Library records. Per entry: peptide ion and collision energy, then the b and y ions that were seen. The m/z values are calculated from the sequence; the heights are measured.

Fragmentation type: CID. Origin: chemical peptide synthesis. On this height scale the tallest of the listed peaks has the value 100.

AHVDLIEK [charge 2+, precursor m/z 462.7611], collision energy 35
(147.113) 4 y(1) / (209.103) 57 b(2) / (276.155) 6 y(2) / (308.172) 18 b(3) / (309.179) 2 y(5)²⁺ / (389.239) 3 y(3) / (423.199) 8 b(4) / (427.243) 69 y(7)²⁺ / (502.324) 15 y(4) / (536.283) 8 b(5)
(617.350) 35 y(5) / (649.367) 11 b(6) / (716.419) 100 y(6) / (778.409) 11 b(7)

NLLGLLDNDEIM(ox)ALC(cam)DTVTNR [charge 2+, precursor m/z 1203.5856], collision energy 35
(390.210) 16 y(3) / (398.240) 2 b(4) / (489.278) 9 y(4) / (511.324) 5 b(5) / (590.326) 27 y(5) / (624.408) 4 b(6) / (705.353) 22 y(6) / (739.435) 6 b(7) / (834.372) 1 y(14)²⁺ / (853.478) 5 b(8)
(865.383) 100 y(7) / (948.427) 4 y(16)²⁺ / (968.505) 8 b(9) / (978.467) 47 y(8) / (1004.969) 2 y(17)²⁺ / (1033.480) 22 y(18)²⁺ / (1049.504) 56 y(9) / (1090.022) 28 y(19)²⁺ / (1097.547) 10 b(10) / (1146.564) 5 y(20)²⁺
(1210.631) 3 b(11) / (1309.624) 24 y(11) / (1357.667) 11 b(12) / (1428.704) 10 b(13) / (1438.667) 17 y(12) / (1541.788) 18 b(14) / (1553.693) 14 y(13) / (1667.736) 17 y(14) / (1701.819) 5 b(15) / (1782.763) 26 y(15)
(1816.846) 5 b(16) / (1895.847) 13 y(16) / (1917.893) 3 b(17)

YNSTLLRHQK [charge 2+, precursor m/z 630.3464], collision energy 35
(275.171) 20 y(2) / (278.114) 40 b(2) / (397.753) 20 y(6)²⁺ / (412.230) 40 y(3) / (448.277) 30 y(7)²⁺ / (491.793) 30 y(8)²⁺ / (493.264) 20 b(8)²⁺ / (548.815) 50 y(9)²⁺ / (557.294) 100 b(9)²⁺ / (568.331) 50 y(4)
(681.415) 80 y(5) / (794.500) 30 y(6) / (848.462) 70 b(7) / (895.547) 40 y(7) / (982.579) 40 y(8) / (985.521) 100 b(8) / (1113.580) 40 b(9)

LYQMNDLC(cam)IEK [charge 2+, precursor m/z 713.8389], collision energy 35
(276.155) 12 y(2) / (277.155) 14 b(2) / (389.239) 13 y(3) / (405.213) 29 b(3) / (446.216) 2 y(7)²⁺ / (536.254) 10 b(4) / (549.270) 47 y(4) / (575.765) 100 y(9)²⁺ / (650.297) 8 b(5) / (657.297) 28 y(10)²⁺
(662.354) 27 y(5) / (765.324) 9 b(6) / (777.381) 23 y(6) / (878.408) 14 b(7) / (891.424) 57 y(7) / (1022.465) 87 y(8) / (1038.438) 8 b(8) / (1150.523) 50 y(9) / (1151.522) 32 b(9) / (1280.565) 14 b(10)

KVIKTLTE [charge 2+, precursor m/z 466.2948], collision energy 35
(148.060) 8 y(1) / (228.171) 9 b(2) / (249.108) 23 y(2) / (341.255) 16 b(3) / (342.244) 3 b(6)²⁺ / (362.192) 3 y(3) / (392.768) 8 b(7)²⁺ / (402.247) 6 y(7)²⁺ / (570.397) 3 b(5) / (591.335) 20 y(5)
(683.481) 14 b(6) / (704.419) 100 y(6) / (784.529) 12 b(7) / (803.487) 91 y(7)

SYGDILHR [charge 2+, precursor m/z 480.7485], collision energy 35
(175.119) 11 y(1) / (251.103) 20 b(2) / (269.677) 4 y(4)²⁺ / (308.124) 3 b(3) / (312.178) 21 y(2) / (327.190) 3 y(5)²⁺ / (355.701) 45 y(6)²⁺ / (393.693) 2 b(7)²⁺ / (423.151) 14 b(4) / (425.262) 45 y(3)
(437.233) 14 y(7)²⁺ / (536.235) 7 b(5) / (538.346) 24 y(4) / (649.319) 4 b(6) / (653.373) 11 y(5) / (710.394) 100 y(6) / (786.378) 9 b(7)